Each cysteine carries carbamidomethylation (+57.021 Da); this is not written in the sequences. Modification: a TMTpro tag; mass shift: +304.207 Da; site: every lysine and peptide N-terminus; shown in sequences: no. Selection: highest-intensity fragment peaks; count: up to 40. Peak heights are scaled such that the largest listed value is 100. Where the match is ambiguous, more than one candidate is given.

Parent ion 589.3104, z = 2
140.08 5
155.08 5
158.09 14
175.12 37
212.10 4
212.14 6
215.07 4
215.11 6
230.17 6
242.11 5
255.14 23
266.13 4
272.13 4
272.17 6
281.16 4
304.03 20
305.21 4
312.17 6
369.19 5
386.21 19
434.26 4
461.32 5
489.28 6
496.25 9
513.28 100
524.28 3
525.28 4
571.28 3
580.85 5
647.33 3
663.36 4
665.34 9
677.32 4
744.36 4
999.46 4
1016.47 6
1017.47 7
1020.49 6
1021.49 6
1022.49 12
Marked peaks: {"158.09": "y1-NH3", "175.12": "y1", "212.10": "int GPG", "215.11": "y2-NH3", "305.21": "whole tag", "312.17": "y3-NH3", "369.19": "y4-NH3", "386.21": "y4", "434.26": "b1", "663.36": "b3", "744.36": "y7"}
Possible sequences:
- EQTEGPGR: probable
Theoretical neutral mass: 1176.6060 Da | Precursor mass error: +0.2 ppm | Protein's organism: Rattus norvegicus | Stretches of unproven order: Q2-T3, G5-G7

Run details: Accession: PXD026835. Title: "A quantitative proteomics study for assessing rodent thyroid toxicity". Species: Rattus norvegicus. Sample details: strain: Wistar (RjHan:WI), male; material: liver; fraction: 2. Protein cleavage by trypsin. Spectra were recorded on Q Exactive HF using HCD fragmentation.